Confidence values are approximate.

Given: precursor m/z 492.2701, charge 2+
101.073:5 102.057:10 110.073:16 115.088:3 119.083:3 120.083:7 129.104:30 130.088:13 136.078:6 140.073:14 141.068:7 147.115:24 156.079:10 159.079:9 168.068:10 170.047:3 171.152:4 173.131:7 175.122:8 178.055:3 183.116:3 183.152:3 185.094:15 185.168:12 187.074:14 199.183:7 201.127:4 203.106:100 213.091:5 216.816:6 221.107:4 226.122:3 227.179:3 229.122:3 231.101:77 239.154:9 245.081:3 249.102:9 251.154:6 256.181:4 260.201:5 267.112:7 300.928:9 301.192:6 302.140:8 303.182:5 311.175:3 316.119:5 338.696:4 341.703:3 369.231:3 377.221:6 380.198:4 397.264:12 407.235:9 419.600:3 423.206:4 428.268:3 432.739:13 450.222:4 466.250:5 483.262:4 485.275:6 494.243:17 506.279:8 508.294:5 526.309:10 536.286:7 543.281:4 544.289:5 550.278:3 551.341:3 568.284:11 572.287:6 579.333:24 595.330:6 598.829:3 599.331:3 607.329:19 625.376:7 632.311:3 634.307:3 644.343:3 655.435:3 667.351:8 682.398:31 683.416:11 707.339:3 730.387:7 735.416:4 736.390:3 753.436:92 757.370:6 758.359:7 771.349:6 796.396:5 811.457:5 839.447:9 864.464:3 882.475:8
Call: TEAGVEHIK
P(correct): 0.99
Chemical formula: C42H70N12O15; Calculated mass: 982.5084 Da; Error: +17.6 ppm; Intensity explained: 54%; Cleavages seen: 8 of 8; Protein: UDP-N-acetylmuramoylalanine--D-glutamate ligase (murD, A0A1D2LHU6); Position in protein: 390-398; Measured neutral mass: 982.526 Da; Peptide ends: one end was not made by the enzyme; Residues whose order the peaks leave open: none
Peak assignments:
102.057,immonium E
110.073,immonium H
129.104,y(1)-H2O
130.088,y(1)-NH3
147.115,y(1)
201.127,int VE-CO
203.106,a(2)
213.091,b(2)-H2O
229.122,int VE
231.101,b(2)
249.102,int EH-H2O
251.154,int HI
260.201,y(2)
267.112,int EH
302.140,b(3)
341.703,y(6)^2+
377.221,y(7)^2+
380.198,int EHI
397.264,y(3)
423.206,int GVEH
432.739,y(8)-H2O^2+
483.262,p-H2O^2+
508.294,y(4)-H2O
526.309,y(4)
625.376,y(5)
682.398,y(6)
753.436,y(7)
864.464,y(8)-H2O
882.475,y(8)

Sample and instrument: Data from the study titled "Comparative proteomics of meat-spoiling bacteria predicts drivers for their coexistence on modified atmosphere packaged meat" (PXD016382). Enzyme used for proteolysis: trypsin. Spectra from Q Exactive HF-X, fragmentation method HCD.